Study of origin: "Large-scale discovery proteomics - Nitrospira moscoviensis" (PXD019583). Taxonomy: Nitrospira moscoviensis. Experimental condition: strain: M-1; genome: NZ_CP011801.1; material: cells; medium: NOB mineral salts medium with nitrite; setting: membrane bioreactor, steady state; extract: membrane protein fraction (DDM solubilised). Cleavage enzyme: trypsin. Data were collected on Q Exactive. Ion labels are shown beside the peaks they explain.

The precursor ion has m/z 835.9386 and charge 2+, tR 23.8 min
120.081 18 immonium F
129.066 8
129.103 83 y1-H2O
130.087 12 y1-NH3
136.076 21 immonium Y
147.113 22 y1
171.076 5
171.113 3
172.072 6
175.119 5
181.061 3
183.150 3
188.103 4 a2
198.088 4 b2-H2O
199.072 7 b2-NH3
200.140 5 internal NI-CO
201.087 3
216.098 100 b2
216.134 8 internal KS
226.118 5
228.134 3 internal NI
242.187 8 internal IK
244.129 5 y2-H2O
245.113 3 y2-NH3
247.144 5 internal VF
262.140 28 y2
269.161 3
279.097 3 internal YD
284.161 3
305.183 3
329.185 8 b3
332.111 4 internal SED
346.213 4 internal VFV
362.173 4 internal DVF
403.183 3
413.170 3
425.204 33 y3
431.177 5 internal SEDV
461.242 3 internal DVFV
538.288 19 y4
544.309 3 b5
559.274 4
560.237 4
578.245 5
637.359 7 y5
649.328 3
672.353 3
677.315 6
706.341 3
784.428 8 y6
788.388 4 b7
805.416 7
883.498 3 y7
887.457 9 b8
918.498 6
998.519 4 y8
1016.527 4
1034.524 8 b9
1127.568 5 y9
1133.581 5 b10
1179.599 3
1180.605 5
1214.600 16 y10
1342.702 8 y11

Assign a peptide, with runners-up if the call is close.
TNIKSEDVFVIYDK, 99%